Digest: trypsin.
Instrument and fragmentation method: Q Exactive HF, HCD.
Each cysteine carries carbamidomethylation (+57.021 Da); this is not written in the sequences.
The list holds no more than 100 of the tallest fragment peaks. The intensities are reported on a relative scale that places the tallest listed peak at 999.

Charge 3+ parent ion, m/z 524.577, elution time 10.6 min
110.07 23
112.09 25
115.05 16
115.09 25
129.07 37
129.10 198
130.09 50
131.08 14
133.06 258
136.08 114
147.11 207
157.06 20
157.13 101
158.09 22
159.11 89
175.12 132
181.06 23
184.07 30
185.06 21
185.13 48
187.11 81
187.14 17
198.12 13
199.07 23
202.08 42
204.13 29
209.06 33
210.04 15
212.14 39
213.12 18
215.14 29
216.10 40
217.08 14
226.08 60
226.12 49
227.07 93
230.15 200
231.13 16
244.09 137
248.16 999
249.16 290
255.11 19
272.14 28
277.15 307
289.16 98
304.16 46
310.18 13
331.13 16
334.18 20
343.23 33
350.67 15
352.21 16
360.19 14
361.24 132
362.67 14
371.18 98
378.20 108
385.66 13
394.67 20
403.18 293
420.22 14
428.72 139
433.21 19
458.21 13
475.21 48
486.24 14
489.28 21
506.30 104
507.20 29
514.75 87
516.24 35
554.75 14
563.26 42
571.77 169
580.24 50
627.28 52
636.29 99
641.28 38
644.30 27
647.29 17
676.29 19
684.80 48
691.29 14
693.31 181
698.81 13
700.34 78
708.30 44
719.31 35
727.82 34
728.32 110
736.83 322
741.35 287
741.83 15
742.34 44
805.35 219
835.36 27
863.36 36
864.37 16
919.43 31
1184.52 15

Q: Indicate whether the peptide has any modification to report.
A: None.

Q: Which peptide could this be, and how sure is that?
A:
- VSNENGDRPQGENR: 0.99

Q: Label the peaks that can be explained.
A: imm. R-NH3 = 112.09, y1-NH3+ = 158.09, a2+ = 159.11, y1+ = 175.12, b2+ = 187.11, y2-NH3+ = 272.14, y2+ = 289.16, int SNE = 331.13, y6++ = 350.67, y7++ = 428.72, y8++ = 486.24, y9++ = 514.75, y10-NH3++ = 563.26, y10++ = 571.77, y11-H2O++ = 627.28, y11++ = 636.29, y12-NH3++ = 684.80, y12++ = 693.31, y6+ = 700.34, y13-H2O++ = 727.82, y13-NH3++ = 728.32, y13++ = 736.83

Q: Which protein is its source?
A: Hyaluronan/mRNA-binding protein domain-containing protein (vig-1, H2KYR1, Caenorhabditis elegans), residues 91 to 104.

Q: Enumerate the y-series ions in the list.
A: y1, y2, y6, y7, y8, y9, y10, y11, y12 and y13.

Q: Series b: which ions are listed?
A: b2.